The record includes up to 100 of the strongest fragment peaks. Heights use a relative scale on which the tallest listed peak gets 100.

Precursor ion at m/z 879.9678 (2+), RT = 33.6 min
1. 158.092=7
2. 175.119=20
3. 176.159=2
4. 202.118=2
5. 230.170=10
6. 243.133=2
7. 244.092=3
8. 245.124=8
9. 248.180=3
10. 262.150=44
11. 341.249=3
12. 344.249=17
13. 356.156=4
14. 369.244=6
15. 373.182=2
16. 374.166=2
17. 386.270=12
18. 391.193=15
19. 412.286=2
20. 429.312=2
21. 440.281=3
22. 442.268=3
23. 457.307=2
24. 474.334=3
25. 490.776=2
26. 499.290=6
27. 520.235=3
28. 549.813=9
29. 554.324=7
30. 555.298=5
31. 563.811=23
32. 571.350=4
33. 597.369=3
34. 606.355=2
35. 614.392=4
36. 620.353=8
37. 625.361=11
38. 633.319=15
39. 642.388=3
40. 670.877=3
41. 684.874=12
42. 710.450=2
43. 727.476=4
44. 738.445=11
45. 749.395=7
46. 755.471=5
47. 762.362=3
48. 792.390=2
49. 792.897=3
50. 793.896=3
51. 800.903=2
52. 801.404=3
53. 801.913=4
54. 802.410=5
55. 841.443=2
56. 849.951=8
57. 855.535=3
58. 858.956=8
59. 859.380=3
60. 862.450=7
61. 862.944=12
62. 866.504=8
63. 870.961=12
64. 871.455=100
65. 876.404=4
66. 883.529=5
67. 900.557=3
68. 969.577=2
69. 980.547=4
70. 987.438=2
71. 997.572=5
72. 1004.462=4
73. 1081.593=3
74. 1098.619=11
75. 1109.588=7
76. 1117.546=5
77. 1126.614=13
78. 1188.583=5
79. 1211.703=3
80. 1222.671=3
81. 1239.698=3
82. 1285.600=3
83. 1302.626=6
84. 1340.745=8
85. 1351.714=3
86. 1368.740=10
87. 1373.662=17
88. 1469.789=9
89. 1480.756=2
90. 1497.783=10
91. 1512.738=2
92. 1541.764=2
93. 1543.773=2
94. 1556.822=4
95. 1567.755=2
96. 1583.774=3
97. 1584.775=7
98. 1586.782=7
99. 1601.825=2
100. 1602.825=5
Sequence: [TMT6plex]-RANALQNELEESR
Chance of being right: 0.99
Runners-up: none close
PTMs: a TMT 6/10/11-plex tag on the N-terminus
Elemental formula: C69[13C]4H124N23[15N]O26
Backbone bonds with an ion: 12 of 12
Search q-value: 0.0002
Observed mass: 1757.921 Da
Stretches of unproven order: none
Assigned peaks: y1 175.119, y2 262.150, y3 391.193, y4 520.235, y5 633.319, y6 762.362, y7 876.404, y8 1004.462, y9 1117.546, y10 1188.583, y11 1302.626, y12 1373.662, b1 386.270, b2 457.307, b3 571.350, b4 642.388, b5 755.471, b6 883.529, b6++ 442.268, b7 997.572, b7++ 499.290, b8 1126.614, b8++ 563.811, b9 1239.698, b9++ 620.353, b10 1368.740, b10++ 684.874, b11 1497.783, b11++ 749.395, y1-NH3 158.092, y2-NH3 245.124, y3-H2O 373.182, y3-NH3 374.166, y7-NH3 859.380, y8-NH3 987.438, y11-NH3 1285.600, b2-NH3 440.281, b3-NH3 554.324, b4-NH3 625.361, b5-NH3 738.445, b6-NH3 866.504, b7-NH3 980.547, b7-NH3++ 490.776, b8-NH3 1109.588, b8-NH3++ 555.298, b9-NH3 1222.671, b10-NH3 1351.714, b11-NH3 1480.756, a2 429.312, a4 614.392, a5 727.476, a6 855.535, a7 969.577, a8 1098.619, a9 1211.703, a10 1340.745, a11 1469.789, prec-H2O++ 870.961, prec-NH3++ 871.455, internal EL 243.133, internal NE 244.092, tag ion 230.170

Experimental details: Sample origin: Drosophila melanogaster. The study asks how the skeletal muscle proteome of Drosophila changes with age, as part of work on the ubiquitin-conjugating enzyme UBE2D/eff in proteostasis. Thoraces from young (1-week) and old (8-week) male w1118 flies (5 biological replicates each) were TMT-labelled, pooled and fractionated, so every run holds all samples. Experimental condition: run type: fraction series; strain: w1118; material: thorax (skeletal muscle), male; mixed conditions: age 1 week and 8 weeks; fraction: 2. Digestion: trypsin. The spectra come from Orbitrap Fusion, and fragmentation was by HCD.